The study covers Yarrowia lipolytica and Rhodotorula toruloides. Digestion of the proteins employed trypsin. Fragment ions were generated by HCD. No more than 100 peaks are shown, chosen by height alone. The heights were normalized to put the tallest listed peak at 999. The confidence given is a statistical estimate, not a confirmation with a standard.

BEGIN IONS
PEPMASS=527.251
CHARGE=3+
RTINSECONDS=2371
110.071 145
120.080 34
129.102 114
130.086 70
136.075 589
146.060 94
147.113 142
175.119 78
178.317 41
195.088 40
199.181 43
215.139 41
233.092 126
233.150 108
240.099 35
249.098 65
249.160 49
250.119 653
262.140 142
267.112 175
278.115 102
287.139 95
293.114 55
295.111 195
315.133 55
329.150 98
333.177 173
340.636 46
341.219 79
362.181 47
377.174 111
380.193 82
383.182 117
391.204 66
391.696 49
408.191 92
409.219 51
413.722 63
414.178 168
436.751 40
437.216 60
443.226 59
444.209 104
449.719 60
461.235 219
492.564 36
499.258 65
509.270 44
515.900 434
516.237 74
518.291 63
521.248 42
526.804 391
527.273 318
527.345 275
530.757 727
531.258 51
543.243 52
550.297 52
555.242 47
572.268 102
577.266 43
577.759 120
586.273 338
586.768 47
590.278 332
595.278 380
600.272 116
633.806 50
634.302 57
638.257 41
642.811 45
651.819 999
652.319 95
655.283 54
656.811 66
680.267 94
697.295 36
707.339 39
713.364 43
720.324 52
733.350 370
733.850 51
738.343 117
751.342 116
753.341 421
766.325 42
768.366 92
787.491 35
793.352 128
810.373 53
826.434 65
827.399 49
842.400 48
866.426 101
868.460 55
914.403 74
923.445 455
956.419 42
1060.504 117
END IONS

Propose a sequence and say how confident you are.
NYLEHGLYEQADK
Conf.: firm, 99%

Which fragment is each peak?
110.071 → imm(H)
129.102 → y1-H2O
130.086 → y1-NH3
136.075 → imm(Y)
147.113 → y1
195.088 → internal HG
250.119 → a2
262.140 → y2
278.115 → b2
293.114 → internal YE
329.150 → b5++
333.177 → y3
362.181 → internal LEH-H2O
377.174 → y6++
380.193 → internal LEH
437.216 → internal LEHG
443.226 → y4-H2O
444.209 → y4-NH3
461.235 → y4
521.248 → precursor-H2O+++
530.757 → y9++
531.258 → y9++ isotope
572.268 → y5-H2O
586.273 → y10-H2O++
590.278 → y5
595.278 → y10++
642.811 → y11-H2O++
651.819 → y11++
652.319 → y11++ isotope
697.295 → b6-NH3
733.350 → y12++
733.850 → y12++ isotope
753.341 → y6
810.373 → b7-NH3
827.399 → b7
866.426 → y7
923.445 → y8
1060.504 → y9

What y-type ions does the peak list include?
y1, y2, y3, y4, y5, y6, y7, y8, y9, y10, y11 and y12.

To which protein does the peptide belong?
26S proteasome non-ATPase regulatory subunit 3 (AAT19DRAFT_11805, A0A2S9ZVL0, Rhodotorula toruloides), residues 261 to 273; it is shared, with other genes numbering 2.

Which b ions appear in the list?
b2, b5 and b7.